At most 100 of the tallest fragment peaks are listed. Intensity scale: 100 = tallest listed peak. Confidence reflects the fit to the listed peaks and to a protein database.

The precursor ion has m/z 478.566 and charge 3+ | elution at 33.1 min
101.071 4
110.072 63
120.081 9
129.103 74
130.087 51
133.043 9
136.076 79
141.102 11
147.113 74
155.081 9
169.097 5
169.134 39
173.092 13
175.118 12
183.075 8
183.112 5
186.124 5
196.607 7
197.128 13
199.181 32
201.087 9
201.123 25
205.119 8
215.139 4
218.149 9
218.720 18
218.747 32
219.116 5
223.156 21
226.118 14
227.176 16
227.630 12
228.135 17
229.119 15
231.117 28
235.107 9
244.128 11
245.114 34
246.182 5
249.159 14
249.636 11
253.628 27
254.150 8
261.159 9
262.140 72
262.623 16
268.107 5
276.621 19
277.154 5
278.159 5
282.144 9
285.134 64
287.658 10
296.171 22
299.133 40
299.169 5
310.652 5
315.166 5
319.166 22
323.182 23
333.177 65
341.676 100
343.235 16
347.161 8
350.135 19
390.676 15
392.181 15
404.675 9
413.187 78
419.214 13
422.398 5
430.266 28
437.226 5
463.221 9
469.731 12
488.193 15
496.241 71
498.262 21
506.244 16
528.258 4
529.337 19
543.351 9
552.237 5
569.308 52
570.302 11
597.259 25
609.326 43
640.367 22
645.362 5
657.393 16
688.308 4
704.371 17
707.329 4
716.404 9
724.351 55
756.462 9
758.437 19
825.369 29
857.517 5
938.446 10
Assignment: HK(cam)NC(cam)LDLYADK, possible, 55%; H(cam)KNC(cam)LDLYADK, unlikely, 15%; (cam)-HKNC(cam)LDLYADK, unlikely, 5%
Ion assignments (first sequence): 136.076 imm(Y), 413.187 b(6)^2, 129.103 y(1)-H2O, 147.113 y(1), 262.140 y(2), 496.241 y(4), 333.177 y(3), 110.072 imm(H), 724.351 y(6), 130.087 y(1)-NH3, 609.326 y(5), 299.133 b(4)^2, 245.114 y(2)-NH3, 825.369 b(6), 597.259 b(4), 201.123 LD-CO internal, 323.182 b(2), 350.135 YAD internal, 229.119 LD internal, 392.181 DLY internal, 249.159 LY-CO internal, 469.731 b(7)^2, 244.128 y(2)-H2O, 938.446 b(7), 235.107 YA internal, 463.221 DLYA internal, 133.043 imm(C(cam)), 404.675 b(6)-NH3^2, 347.161 b(5)-NH3^2, 219.116 b(3)^2, 437.226 b(3), 277.154 LY internal, 315.166 y(3)-H2O, 707.329 y(6)-NH3

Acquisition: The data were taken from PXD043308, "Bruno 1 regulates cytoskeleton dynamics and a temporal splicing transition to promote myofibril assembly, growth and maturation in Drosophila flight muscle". The sample was obtained from Drosophila melanogaster. Recorded for this sample: material: flight muscle. enzyme=trypsin. Instrument: Q Exactive HF (fragmentation by HCD).